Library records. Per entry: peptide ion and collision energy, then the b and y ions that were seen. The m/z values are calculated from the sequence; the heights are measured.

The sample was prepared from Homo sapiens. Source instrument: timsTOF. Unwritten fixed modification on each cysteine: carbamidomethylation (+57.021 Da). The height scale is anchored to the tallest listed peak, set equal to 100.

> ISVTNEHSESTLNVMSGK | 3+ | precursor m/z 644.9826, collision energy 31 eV
422.207	9	y4
425.229	79	y8(2+)
635.318	40	y6
644.325	62	b6
645.311	65	y12(2+)
748.402	76	y7
766.854	43	y14(2+)
817.378	100	y15(2+)
849.450	39	y8
866.912	63	y16(2+)
910.428	47	y17(2+)
936.482	32	y9
1152.557	20	y11

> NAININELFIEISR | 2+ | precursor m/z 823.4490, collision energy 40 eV
299.171	85	b3
504.278	67	y4
526.298	94	b5
617.362	32	y5
764.430	100	y6
769.384	24	b7
877.514	68	y7
1006.557	33	y8
1120.600	64	y9
1233.684	54	y10
1347.727	64	y11

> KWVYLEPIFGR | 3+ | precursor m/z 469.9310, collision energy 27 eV
246.650	68	y4(2+)
295.176	64	y5(2+)
315.182	35	b2
379.209	100	y3
410.224	48	b6(2+)
414.250	32	b3
492.293	48	y4
577.313	38	b4
589.346	62	y5
690.397	63	b5
718.388	49	y6
819.440	60	b6

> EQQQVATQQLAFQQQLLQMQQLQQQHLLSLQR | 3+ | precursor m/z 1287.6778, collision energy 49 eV
416.262	65	y3
514.226	63	b4
613.294	73	b5
625.852	92	y10(2+)
684.331	80	b6
810.452	100	y13(2+)
994.579	71	y8
1053.086	92	y17(2+)
1154.580	40	b10
1318.708	67	y21(2+)

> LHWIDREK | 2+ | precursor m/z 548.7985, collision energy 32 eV
251.150	25	b2
432.257	25	y3
437.230	28	b3
547.283	33	y4
550.314	25	b4
660.367	33	y5
821.442	23	b6
846.447	100	y6

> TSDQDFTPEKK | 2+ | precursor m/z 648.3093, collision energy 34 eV
275.208	67	y2
304.114	61	b3
432.173	19	b4
501.303	87	y4
547.199	69	b5
602.351	53	y5
694.268	88	b6
749.419	30	y6
864.446	100	y7
1107.532	48	y9
1194.564	15	y10

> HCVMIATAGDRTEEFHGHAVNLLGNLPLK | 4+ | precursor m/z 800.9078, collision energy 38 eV
260.197	48	y2
357.250	30	y3
397.165	32	b3
470.334	35	y4
528.206	39	b4
584.377	15	y5
606.784	53	b11(2+)
641.290	30	b5
641.398	20	y6
644.890	100	y12(2+)
673.401	33	y13(2+)
721.829	16	b13(2+)
754.482	41	y7
815.465	26	y15(2+)
867.566	15	y8
928.414	33	b16(2+)
956.925	35	b17(2+)
981.609	22	y9
1080.678	45	y10
1130.595	37	y20(2+)
1151.715	30	y11
1159.106	47	y21(2+)
1345.795	13	y13